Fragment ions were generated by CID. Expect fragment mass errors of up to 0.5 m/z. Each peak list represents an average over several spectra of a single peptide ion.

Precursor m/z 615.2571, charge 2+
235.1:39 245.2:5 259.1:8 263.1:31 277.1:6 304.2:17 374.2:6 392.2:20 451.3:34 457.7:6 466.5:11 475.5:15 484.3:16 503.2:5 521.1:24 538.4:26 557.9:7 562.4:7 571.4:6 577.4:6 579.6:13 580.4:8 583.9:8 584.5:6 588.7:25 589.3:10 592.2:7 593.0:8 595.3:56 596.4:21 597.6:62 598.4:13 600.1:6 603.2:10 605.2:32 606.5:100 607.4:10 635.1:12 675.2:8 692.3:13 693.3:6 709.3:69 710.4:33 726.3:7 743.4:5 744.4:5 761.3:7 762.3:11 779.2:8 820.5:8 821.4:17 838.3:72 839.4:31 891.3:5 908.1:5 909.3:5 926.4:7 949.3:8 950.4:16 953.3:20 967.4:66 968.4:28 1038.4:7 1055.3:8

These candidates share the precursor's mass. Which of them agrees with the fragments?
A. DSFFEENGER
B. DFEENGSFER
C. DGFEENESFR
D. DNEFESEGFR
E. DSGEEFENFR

Option B. b and y ions matched: 5 for A, 17 for B, 6 for C, 5 for D and 3 for E.

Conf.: 99%
Explained peaks:
  606.5 prec-H2O(2+)
  838.3 y7
  709.3 y6
  967.4 y8
  595.3 y5
  235.1 a2
  451.3 y3
  710.4 y6 13C
  263.1 b2
  839.4 y7 13C
  968.4 y8 13C
  538.4 y4
  521.1 b4
  596.4 y5 13C
  392.2 b3
  821.4 y7-NH3
  304.2 y2
  950.4 y8-NH3
  484.3 y8(2+)
  692.3 b6
  635.1 b5
  762.3 b7-NH3
  675.2 b6-NH3
  1055.3 b9
  779.2 b7
  820.5 y7-H2O
  557.9 y9(2+)
  761.3 b7-H2O
  926.4 b8
  1038.4 b9-NH3
  693.3 b6 13C
  577.4 y5-H2O
  374.2 b3-H2O
  909.3 b8-NH3
  245.2 b2-H2O
  503.2 b4-H2O